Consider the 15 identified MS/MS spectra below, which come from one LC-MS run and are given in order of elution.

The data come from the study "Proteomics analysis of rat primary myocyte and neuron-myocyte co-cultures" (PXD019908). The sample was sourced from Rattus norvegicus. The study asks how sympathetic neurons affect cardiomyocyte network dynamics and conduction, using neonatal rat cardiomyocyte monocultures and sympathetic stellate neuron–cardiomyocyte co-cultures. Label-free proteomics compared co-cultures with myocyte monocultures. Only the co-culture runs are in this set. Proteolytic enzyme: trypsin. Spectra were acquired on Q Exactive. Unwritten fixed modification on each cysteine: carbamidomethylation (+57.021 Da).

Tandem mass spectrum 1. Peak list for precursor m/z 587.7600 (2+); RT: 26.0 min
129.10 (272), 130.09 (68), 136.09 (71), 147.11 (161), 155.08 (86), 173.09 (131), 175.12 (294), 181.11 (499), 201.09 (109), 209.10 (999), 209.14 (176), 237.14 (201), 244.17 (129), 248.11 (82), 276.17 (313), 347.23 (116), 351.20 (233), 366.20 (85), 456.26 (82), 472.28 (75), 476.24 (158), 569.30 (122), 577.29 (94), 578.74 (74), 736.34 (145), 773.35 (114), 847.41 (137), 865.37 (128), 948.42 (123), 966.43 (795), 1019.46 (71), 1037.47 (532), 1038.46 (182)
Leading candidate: HATEMEAETR - 99%
Formula: C46H75N15O19S | Intensity explained: 64% | Bond coverage: 7 of 9 | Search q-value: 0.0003 | Protein match: Nuclear mitotic apparatus protein 1 (Numa1, F1LW91) | Neutral mass: 1173.505 Da | Residues the ladder does not order: M5-E6, A7-E8
Peak annotations:
129.10 272 unknown
130.09 68 unknown
136.09 71 unknown
147.11 161 unknown
155.08 86 int AT-H2O
173.09 131 int AT
175.12 294 y1
181.11 499 a2
201.09 109 int EA
209.10 999 b2
209.14 176 unknown
237.14 201 unknown
244.17 129 unknown
248.11 82 unknown
276.17 313 y2
347.23 116 unknown
351.20 233 unknown
366.20 85 unknown
456.26 82 unknown
472.28 75 unknown
476.24 158 y4
569.30 122 unknown
577.29 94 unknown
578.74 74 unknown
736.34 145 y6
773.35 114 unknown
847.41 137 unknown
865.37 128 y7
948.42 123 y8-H2O
966.43 795 y8
1019.46 71 y9-H2O
1037.47 532 y9
1038.46 182 unknown

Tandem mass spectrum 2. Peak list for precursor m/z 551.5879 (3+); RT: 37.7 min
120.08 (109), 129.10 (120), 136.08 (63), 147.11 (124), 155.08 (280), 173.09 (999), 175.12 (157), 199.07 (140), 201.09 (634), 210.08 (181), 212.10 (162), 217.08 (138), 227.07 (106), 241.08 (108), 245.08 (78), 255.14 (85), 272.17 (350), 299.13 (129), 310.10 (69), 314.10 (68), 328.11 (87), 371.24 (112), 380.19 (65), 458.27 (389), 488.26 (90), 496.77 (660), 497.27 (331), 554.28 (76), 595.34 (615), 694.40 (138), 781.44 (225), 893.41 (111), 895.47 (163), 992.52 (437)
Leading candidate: AEEDTDPNSVHSVPR - 99%
Formula: C67H105N21O28 | Intensity explained: 77% | Bond coverage: 11 of 14 | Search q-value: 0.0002 | Protein match: Fibulin-2 (Fbln2, G3V6X1) | Neutral mass: 1651.742 Da | Residues the ladder does not order: A1-E2, E3-T5
Peak annotations:
120.08 109 unknown
129.10 120 unknown
136.08 63 unknown
147.11 124 unknown
155.08 280 unknown
173.09 999 a2
175.12 157 y1
199.07 140 int DT-H2O
201.09 634 b2
210.08 181 unknown
212.10 162 int PN
217.08 138 int DT
227.07 106 int ED-H2O
241.08 108 unknown
245.08 78 int ED
255.14 85 y2-NH3
272.17 350 y2
299.13 129 int PNS
310.10 69 unknown
314.10 68 unknown
328.11 87 unknown
371.24 112 y3
380.19 65 unknown
458.27 389 y4
488.26 90 y9-NH3^2
496.77 660 y9^2
497.27 331 unknown
554.28 76 y10^2
595.34 615 y5
694.40 138 y6
781.44 225 y7
893.41 111 unknown
895.47 163 y8
992.52 437 y9

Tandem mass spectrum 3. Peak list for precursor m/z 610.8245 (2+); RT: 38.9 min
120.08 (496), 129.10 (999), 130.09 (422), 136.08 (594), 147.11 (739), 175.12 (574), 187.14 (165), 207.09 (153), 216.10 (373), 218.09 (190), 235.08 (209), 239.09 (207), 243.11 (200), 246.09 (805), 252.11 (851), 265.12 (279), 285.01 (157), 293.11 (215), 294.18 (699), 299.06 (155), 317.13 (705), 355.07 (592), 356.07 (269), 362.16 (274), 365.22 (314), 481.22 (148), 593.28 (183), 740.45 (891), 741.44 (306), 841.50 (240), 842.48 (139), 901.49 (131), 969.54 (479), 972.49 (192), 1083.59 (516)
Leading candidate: HNQTPGQVALR - 99%
Formula: C51H85N19O16 | Intensity explained: 30% | Bond coverage: 5 of 10 | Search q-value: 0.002 | Neutral mass: 1219.634 Da | Residues the ladder does not order: P5-L10
Peak annotations:
120.08 496 unknown
129.10 999 unknown
130.09 422 unknown
136.08 594 unknown
147.11 739 unknown
175.12 574 y1
187.14 165 unknown
207.09 153 unknown
216.10 373 unknown
218.09 190 unknown
235.08 209 b2-NH3
239.09 207 unknown
243.11 200 unknown
246.09 805 unknown
252.11 851 b2
265.12 279 unknown
285.01 157 unknown
293.11 215 unknown
294.18 699 unknown
299.06 155 unknown
317.13 705 unknown
355.07 592 unknown
356.07 269 unknown
362.16 274 b3-H2O
365.22 314 unknown
481.22 148 b4
593.28 183 unknown
740.45 891 y7
741.44 306 unknown
841.50 240 y8
842.48 139 unknown
901.49 131 unknown
969.54 479 y9
972.49 192 unknown
1083.59 516 y10

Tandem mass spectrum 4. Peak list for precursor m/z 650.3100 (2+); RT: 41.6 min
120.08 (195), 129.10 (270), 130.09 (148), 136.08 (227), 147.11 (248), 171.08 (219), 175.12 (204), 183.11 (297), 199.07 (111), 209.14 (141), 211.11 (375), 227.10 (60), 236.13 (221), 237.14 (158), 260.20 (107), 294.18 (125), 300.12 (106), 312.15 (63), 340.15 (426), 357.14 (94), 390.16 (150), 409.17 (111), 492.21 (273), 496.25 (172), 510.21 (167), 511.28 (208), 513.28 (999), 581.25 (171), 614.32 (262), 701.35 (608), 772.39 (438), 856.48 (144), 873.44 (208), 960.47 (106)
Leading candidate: [Gln->pyro-Glu]-QVESTASTPGPSR - 99%
Formula: C53H86N16O22 | Intensity explained: 59% | Bond coverage: 8 of 12 | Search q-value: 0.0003 | Neutral mass: 1298.605 Da | Residues the ladder does not order: Q1-V2, P9-S12
Peak annotations:
120.08 195 unknown
129.10 270 unknown
130.09 148 unknown
136.08 227 unknown
147.11 248 unknown
171.08 219 unknown
175.12 204 y1
183.11 297 a2
199.07 111 unknown
209.14 141 unknown
211.11 375 b2
227.10 60 unknown
236.13 221 unknown
237.14 158 unknown
260.20 107 unknown
294.18 125 unknown
300.12 106 unknown
312.15 63 a3
340.15 426 b3
357.14 94 unknown
390.16 150 unknown
409.17 111 b4-H2O
492.21 273 unknown
496.25 172 y5-NH3
510.21 167 b5-H2O
511.28 208 unknown
513.28 999 y5
581.25 171 b6-H2O
614.32 262 y6
701.35 608 y7
772.39 438 y8
856.48 144 unknown
873.44 208 y9
960.47 106 y10

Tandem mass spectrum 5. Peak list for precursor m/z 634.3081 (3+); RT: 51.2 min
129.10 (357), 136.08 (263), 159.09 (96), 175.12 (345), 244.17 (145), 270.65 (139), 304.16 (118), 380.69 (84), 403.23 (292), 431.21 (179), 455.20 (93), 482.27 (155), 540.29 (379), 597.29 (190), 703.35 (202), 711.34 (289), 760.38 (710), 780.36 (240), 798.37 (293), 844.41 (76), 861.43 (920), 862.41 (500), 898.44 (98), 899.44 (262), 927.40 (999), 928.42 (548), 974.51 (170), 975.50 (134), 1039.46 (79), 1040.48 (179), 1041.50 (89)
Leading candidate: RPIDDGGSEITGYHVER - 99%
Formula: C80H125N25O29 | Intensity explained: 72% | Bond coverage: 12 of 16 | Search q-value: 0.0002 | Neutral mass: 1899.902 Da | Residues the ladder does not order: R1-D4
Peak annotations:
129.10 357 unknown
136.08 263 Y immonium
159.09 96 unknown
175.12 345 y1
244.17 145 unknown
270.65 139 y4^2
304.16 118 y2
380.69 84 y6^2
403.23 292 y3
431.21 179 y7^2
455.20 93 b9-H2O^2
482.27 155 b4
540.29 379 y4
597.29 190 b5
703.35 202 y5
711.34 289 b7
760.38 710 y6
780.36 240 b8-H2O
798.37 293 b8
844.41 76 unknown
861.43 920 y7
862.41 500 unknown
898.44 98 unknown
899.44 262 unknown
927.40 999 b9
928.42 548 unknown
974.51 170 y8
975.50 134 unknown
1039.46 79 unknown
1040.48 179 b10
1041.50 89 unknown

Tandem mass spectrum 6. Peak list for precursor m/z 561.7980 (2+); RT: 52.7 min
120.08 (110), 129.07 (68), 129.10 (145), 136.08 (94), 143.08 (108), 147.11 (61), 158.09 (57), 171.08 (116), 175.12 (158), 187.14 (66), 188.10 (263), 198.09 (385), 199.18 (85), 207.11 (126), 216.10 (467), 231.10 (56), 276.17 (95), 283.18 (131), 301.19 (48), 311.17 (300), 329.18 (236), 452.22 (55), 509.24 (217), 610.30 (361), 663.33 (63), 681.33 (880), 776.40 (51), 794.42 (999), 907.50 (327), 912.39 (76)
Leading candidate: NTIIATGGYGR - 99%
Formula: C48H79N15O16 | Intensity explained: 80% | Bond coverage: 7 of 10 | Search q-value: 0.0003 | Protein match: Succinate dehydrogenase [ubiquinone] flavoprotein subunit, mitochondrial (Sdha, Q920L2) | Neutral mass: 1121.581 Da | Residues the ladder does not order: N1-T2, G8-G10
Peak annotations:
120.08 110 unknown
129.07 68 unknown
129.10 145 unknown
136.08 94 Y immonium
143.08 108 unknown
147.11 61 unknown
158.09 57 y1-NH3
171.08 116 unknown
175.12 158 y1
187.14 66 unknown
188.10 263 a2
198.09 385 b2-H2O
199.18 85 unknown
207.11 126 unknown
216.10 467 b2
231.10 56 unknown
276.17 95 unknown
283.18 131 unknown
301.19 48 a3
311.17 300 b3-H2O
329.18 236 b3
452.22 55 y4
509.24 217 y5
610.30 361 y6
663.33 63 y7-H2O
681.33 880 y7
776.40 51 y8-H2O
794.42 999 y8
907.50 327 y9
912.39 76 unknown

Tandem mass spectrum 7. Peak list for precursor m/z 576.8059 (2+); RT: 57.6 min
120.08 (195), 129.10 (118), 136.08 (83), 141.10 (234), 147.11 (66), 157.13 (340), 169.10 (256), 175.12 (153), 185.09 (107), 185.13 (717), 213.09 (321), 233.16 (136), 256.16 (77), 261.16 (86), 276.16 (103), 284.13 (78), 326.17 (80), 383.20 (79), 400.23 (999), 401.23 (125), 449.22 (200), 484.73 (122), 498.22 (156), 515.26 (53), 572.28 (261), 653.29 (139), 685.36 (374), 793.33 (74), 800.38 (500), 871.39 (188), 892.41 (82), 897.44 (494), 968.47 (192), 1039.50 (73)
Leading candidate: LAAPDLGDPQR - 99%
Formula: C49H81N15O17 | Intensity explained: 79% | Bond coverage: 9 of 10 | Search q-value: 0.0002 | Protein match: PRA1 family protein (Praf2, A0A0G2JTX2) | Neutral mass: 1151.597 Da | Residues the ladder does not order: P9-Q10
Peak annotations:
120.08 195 unknown
129.10 118 unknown
136.08 83 unknown
141.10 234 int AP-CO
147.11 66 unknown
157.13 340 a2
169.10 256 int AP
175.12 153 y1
185.09 107 int PD-CO
185.13 717 b2
213.09 321 int PD
233.16 136 unknown
256.16 77 b3
261.16 86 unknown
276.16 103 unknown
284.13 78 int APD
326.17 80 int PDL
383.20 79 y3-NH3
400.23 999 y3
401.23 125 unknown
449.22 200 y8^2
484.73 122 unknown
498.22 156 int PDLGD
515.26 53 y4
572.28 261 y5
653.29 139 unknown
685.36 374 y6
793.33 74 unknown
800.38 500 y7
871.39 188 unknown
892.41 82 unknown
897.44 494 y8
968.47 192 y9
1039.50 73 y10

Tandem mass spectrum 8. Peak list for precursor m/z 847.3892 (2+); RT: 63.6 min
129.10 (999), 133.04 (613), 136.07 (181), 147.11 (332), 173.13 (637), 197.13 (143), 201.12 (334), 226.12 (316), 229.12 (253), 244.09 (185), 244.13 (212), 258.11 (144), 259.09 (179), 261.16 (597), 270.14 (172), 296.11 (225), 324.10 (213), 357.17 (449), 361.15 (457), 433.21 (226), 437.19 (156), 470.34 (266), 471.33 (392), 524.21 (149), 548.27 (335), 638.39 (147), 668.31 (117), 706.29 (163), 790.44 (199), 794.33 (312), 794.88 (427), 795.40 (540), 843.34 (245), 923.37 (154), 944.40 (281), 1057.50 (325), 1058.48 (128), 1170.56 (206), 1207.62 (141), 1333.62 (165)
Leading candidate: SLCYIITHGDEKEE - 99%
Formula: C72H112N18O27S | Intensity explained: 37% | Bond coverage: 7 of 13 | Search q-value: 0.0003 | Neutral mass: 1692.764 Da | Residues the ladder does not order: S1-L2, G9-E14
Peak annotations:
129.10 999 unknown
133.04 613 C(cam) immonium
136.07 181 Y immonium
147.11 332 unknown
173.13 637 a2
197.13 143 unknown
201.12 334 b2
226.12 316 unknown
229.12 253 unknown
244.09 185 unknown
244.13 212 unknown
258.11 144 unknown
259.09 179 y2-H2O
261.16 597 unknown
270.14 172 unknown
296.11 225 unknown
324.10 213 unknown
357.17 449 unknown
361.15 457 b3
433.21 226 unknown
437.19 156 unknown
470.34 266 unknown
471.33 392 unknown
524.21 149 b4
548.27 335 unknown
638.39 147 unknown
668.31 117 unknown
706.29 163 y6
790.44 199 unknown
794.33 312 unknown
794.88 427 y13-H2O^2
795.40 540 unknown
843.34 245 y7
923.37 154 unknown
944.40 281 y8
1057.50 325 y9
1058.48 128 unknown
1170.56 206 y10
1207.62 141 unknown
1333.62 165 y11

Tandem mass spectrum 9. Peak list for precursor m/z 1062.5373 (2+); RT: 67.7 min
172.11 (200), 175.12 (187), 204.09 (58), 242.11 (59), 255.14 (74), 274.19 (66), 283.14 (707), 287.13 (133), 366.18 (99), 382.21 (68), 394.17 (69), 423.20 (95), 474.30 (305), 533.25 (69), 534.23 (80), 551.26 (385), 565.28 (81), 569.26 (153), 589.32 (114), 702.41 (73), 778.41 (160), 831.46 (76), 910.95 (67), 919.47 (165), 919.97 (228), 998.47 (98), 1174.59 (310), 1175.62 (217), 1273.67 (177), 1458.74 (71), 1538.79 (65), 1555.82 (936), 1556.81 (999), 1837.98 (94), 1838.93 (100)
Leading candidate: GAGTPGQPGQVSQQELDTVVR - 99%
Formula: C88H146N28O33 | Intensity explained: 84% | Bond coverage: 11 of 20 | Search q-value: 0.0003 | Protein match: Protein ERGIC-53 (Lman1, Q62902) | Neutral mass: 2123.060 Da | Residues the ladder does not order: G1-T4, P5-Q7, G9-Q10, S12-Q14, T18-V19
Peak annotations:
172.11 200 unknown
175.12 187 y1
204.09 58 unknown
242.11 59 unknown
255.14 74 unknown
274.19 66 y2
283.14 707 int PGQ
287.13 133 b4
366.18 99 b5-H2O
382.21 68 int PGQV
394.17 69 unknown
423.20 95 b6-H2O
474.30 305 y4
533.25 69 unknown
534.23 80 unknown
551.26 385 b7-H2O
565.28 81 unknown
569.26 153 b7
589.32 114 y5
702.41 73 y6
778.41 160 y14^2
831.46 76 y7
910.95 67 y17-NH3^2
919.47 165 y17^2
919.97 228 y17^2 iso1
998.47 98 unknown
1174.59 310 y10
1175.62 217 unknown
1273.67 177 y11
1458.74 71 y13
1538.79 65 y14-NH3
1555.82 936 y14
1556.81 999 y14 iso1
1837.98 94 y17
1838.93 100 unknown

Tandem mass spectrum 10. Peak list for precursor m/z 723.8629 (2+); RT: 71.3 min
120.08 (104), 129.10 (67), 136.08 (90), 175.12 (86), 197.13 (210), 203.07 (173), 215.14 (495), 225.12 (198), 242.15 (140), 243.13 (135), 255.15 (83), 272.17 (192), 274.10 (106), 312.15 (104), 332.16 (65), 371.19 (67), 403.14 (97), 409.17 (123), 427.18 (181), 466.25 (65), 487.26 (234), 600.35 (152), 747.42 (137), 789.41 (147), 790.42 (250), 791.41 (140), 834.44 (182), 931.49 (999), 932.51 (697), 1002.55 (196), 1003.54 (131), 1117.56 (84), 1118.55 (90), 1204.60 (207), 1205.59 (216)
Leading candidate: ELSDAPSFISQPR - 99%
Formula: C63H99N17O22 | Intensity explained: 63% | Bond coverage: 10 of 12 | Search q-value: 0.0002 | Protein match: Titin (Ttn, A0A8I5ZUN3) | Neutral mass: 1445.711 Da | Residues the ladder does not order: E1-L2, S10-Q11
Peak annotations:
120.08 104 F immonium
129.10 67 unknown
136.08 90 unknown
175.12 86 y1
197.13 210 unknown
203.07 173 int SD
215.14 495 a2
225.12 198 b2-H2O
242.15 140 unknown
243.13 135 b2
255.15 83 y2-NH3
272.17 192 y2
274.10 106 int SDA
312.15 104 b3-H2O
332.16 65 int PSF
371.19 67 unknown
403.14 97 unknown
409.17 123 unknown
427.18 181 b4-H2O
466.25 65 y8^2
487.26 234 y4
600.35 152 y5
747.42 137 y6
789.41 147 unknown
790.42 250 unknown
791.41 140 unknown
834.44 182 y7
931.49 999 y8
932.51 697 unknown
1002.55 196 y9
1003.54 131 unknown
1117.56 84 y10
1118.55 90 unknown
1204.60 207 y11
1205.59 216 unknown

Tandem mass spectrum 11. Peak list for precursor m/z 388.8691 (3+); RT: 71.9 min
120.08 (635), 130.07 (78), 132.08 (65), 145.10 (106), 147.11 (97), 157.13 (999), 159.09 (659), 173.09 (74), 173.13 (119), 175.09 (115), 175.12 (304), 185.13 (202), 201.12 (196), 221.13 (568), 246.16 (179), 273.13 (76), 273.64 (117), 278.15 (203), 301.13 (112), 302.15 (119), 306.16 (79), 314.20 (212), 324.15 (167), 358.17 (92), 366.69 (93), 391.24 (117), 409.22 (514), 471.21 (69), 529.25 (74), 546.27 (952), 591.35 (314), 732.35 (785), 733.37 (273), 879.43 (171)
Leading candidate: LATFWHYAR - 99%
Formula: C57H77N15O12 | Intensity explained: 71% | Bond coverage: 7 of 8 | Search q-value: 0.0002 | Protein match: ATP synthase F(0) complex subunit g, mitochondrial (Atp5mg, Q6PDU7) | Neutral mass: 1163.585 Da | Residues the ladder does not order: L1-A2
Peak annotations:
120.08 635 F immonium
130.07 78 unknown
132.08 65 unknown
145.10 106 int AT-CO
147.11 97 unknown
157.13 999 a2
159.09 659 W immonium
173.09 74 int AT
173.13 119 unknown
175.09 115 unknown
175.12 304 y1
185.13 202 b2
201.12 196 unknown
221.13 568 unknown
246.16 179 y2
273.13 76 int HY-CO
273.64 117 y4^2
278.15 203 unknown
301.13 112 int HY
302.15 119 unknown
306.16 79 unknown
314.20 212 unknown
324.15 167 int WH
358.17 92 y5-NH3^2
366.69 93 y5^2
391.24 117 unknown
409.22 514 y3
471.21 69 unknown
529.25 74 y4-NH3
546.27 952 y4
591.35 314 unknown
732.35 785 y5
733.37 273 unknown
879.43 171 y6

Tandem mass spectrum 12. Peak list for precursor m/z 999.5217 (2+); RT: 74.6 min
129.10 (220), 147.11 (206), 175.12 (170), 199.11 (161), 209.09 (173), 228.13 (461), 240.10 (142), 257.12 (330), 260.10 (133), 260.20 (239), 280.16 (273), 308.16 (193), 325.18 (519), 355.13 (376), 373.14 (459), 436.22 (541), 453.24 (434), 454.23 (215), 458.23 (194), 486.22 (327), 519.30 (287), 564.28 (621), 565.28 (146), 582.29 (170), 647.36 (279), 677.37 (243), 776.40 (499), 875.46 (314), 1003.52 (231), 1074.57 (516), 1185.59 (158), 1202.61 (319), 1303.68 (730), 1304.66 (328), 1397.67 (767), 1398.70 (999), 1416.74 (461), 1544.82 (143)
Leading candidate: EPVQQLTQAQVEQMQLK - 99%
Formula: C85H144N24O29S | Intensity explained: 63% | Bond coverage: 12 of 16 | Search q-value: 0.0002 | Neutral mass: 1997.029 Da | Residues the ladder does not order: E1-Q4, M14-Q15
Peak annotations:
129.10 220 y1-H2O
147.11 206 y1
175.12 170 unknown
199.11 161 a2
209.09 173 b2-H2O
228.13 461 int VQ
240.10 142 unknown
257.12 330 int QQ
260.10 133 unknown
260.20 239 y2
280.16 273 unknown
308.16 193 b3-H2O
325.18 519 unknown
355.13 376 unknown
373.14 459 unknown
436.22 541 b4-H2O
453.24 434 int PVQQ
454.23 215 b4
458.23 194 unknown
486.22 327 unknown
519.30 287 y4
564.28 621 b5-H2O
565.28 146 unknown
582.29 170 b5
647.36 279 y5
677.37 243 b6-H2O
776.40 499 y6
875.46 314 y7
1003.52 231 y8
1074.57 516 y9
1185.59 158 y10-NH3
1202.61 319 y10
1303.68 730 y11
1304.66 328 unknown
1397.67 767 unknown
1398.70 999 unknown
1416.74 461 y12
1544.82 143 y13

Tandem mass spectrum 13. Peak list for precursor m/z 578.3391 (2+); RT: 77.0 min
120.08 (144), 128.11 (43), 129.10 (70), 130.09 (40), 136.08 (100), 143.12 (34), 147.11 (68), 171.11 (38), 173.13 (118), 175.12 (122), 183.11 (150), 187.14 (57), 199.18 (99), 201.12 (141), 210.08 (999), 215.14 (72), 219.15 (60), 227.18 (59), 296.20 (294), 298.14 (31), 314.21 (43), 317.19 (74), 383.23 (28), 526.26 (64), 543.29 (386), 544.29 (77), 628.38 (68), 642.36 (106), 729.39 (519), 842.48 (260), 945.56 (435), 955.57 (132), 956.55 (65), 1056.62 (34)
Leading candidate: VTLLSVPEAAR - 99%
Formula: C51H90N14O16 | Intensity explained: 55% | Bond coverage: 8 of 10 | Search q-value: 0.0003 | Protein match: Chondroitin sulfate proteoglycan 4 (Cspg4, Q00657) | Neutral mass: 1154.664 Da | Residues the ladder does not order: P7-E8
Peak annotations:
120.08 144 unknown
128.11 43 unknown
129.10 70 unknown
130.09 40 unknown
136.08 100 unknown
143.12 34 unknown
147.11 68 unknown
171.11 38 unknown
173.13 118 a2
175.12 122 y1
183.11 150 b2-H2O
187.14 57 int TL-CO
199.18 99 int LL-CO
201.12 141 b2
210.08 999 unknown
215.14 72 int TL
219.15 60 unknown
227.18 59 int LL
296.20 294 b3-H2O
298.14 31 int PEA
314.21 43 b3
317.19 74 y3
383.23 28 unknown
526.26 64 y5-NH3
543.29 386 y5
544.29 77 unknown
628.38 68 unknown
642.36 106 y6
729.39 519 y7
842.48 260 y8
945.56 435 unknown
955.57 132 y9
956.55 65 unknown
1056.62 34 y10

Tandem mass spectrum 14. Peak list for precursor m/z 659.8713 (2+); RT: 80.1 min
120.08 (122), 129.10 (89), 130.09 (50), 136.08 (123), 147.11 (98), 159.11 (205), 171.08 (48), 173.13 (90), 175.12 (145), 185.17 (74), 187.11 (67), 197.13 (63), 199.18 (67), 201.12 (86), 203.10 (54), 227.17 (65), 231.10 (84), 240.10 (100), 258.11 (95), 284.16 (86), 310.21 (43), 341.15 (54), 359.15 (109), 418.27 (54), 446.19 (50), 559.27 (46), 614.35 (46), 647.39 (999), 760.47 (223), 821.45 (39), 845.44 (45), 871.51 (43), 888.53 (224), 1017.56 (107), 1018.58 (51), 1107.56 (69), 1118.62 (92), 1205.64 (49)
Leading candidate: LSTEQIPVLYR - 99%
Formula: C60H99N15O18 | Intensity explained: 70% | Bond coverage: 7 of 10 | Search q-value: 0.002 | Protein match: Glutamine--fructose-6-phosphate aminotransferase [isomerizing] 2 (Gfpt2, Q4KMC4) | Neutral mass: 1317.728 Da | Residues the ladder does not order: P7-Y10
Peak annotations:
120.08 122 unknown
129.10 89 unknown
130.09 50 unknown
136.08 123 Y immonium
147.11 98 unknown
159.11 205 unknown
171.08 48 unknown
173.13 90 a2
175.12 145 y1
185.17 74 unknown
187.11 67 unknown
197.13 63 int PV
199.18 67 unknown
201.12 86 b2
203.10 54 int TE-CO
227.17 65 unknown
231.10 84 int TE
240.10 100 int EQ-H2O
258.11 95 int EQ
284.16 86 b3-H2O
310.21 43 int IPV
341.15 54 unknown
359.15 109 int TEQ
418.27 54 unknown
446.19 50 int STEQ
559.27 46 b5
614.35 46 unknown
647.39 999 y5
760.47 223 y6
821.45 39 unknown
845.44 45 unknown
871.51 43 y7-NH3
888.53 224 y7
1017.56 107 y8
1018.58 51 unknown
1107.56 69 unknown
1118.62 92 y9
1205.64 49 y10

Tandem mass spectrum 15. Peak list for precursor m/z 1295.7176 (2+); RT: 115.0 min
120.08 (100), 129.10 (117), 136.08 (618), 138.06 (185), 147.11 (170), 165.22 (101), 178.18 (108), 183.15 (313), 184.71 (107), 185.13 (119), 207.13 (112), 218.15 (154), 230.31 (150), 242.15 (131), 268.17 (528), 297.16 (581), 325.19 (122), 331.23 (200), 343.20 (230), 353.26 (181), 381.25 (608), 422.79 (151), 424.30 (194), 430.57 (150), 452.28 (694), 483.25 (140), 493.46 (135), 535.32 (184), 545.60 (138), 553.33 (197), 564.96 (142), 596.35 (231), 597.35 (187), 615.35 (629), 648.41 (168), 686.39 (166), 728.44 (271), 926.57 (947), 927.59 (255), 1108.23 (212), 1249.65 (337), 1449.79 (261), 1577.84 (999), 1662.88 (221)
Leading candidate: IAYPLGLATLGATVCYPAQSVIIAK - 90%
Formula: C120H196N28O33S | Intensity explained: 68% | Bond coverage: 10 of 24 | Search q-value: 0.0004 | Neutral mass: 2589.421 Da | Residues the ladder does not order: I1-A2, Y3-G6, A8-L10, G11-A12, T13-V14, C15-Y16, P17-I22
Peak annotations:
120.08 100 unknown
129.10 117 y1-H2O
136.08 618 Y immonium
138.06 185 unknown
147.11 170 y1
165.22 101 unknown
178.18 108 unknown
183.15 313 unknown
184.71 107 unknown
185.13 119 b2
207.13 112 unknown
218.15 154 y2
230.31 150 unknown
242.15 131 int GLA
268.17 528 int PLG
297.16 581 int PAQ
325.19 122 unknown
331.23 200 y3
343.20 230 int GLAT
353.26 181 unknown
381.25 608 int PLGL
422.79 151 unknown
424.30 194 unknown
430.57 150 unknown
452.28 694 int PLGLA
483.25 140 int PAQSV
493.46 135 unknown
535.32 184 unknown
545.60 138 unknown
553.33 197 int PLGLAT
564.96 142 unknown
596.35 231 unknown
597.35 187 b6-H2O
615.35 629 b6
648.41 168 unknown
686.39 166 unknown
728.44 271 b7
926.57 947 y9
927.59 255 unknown
1108.23 212 unknown
1249.65 337 y11
1449.79 261 y13
1577.84 999 y15
1662.88 221 unknown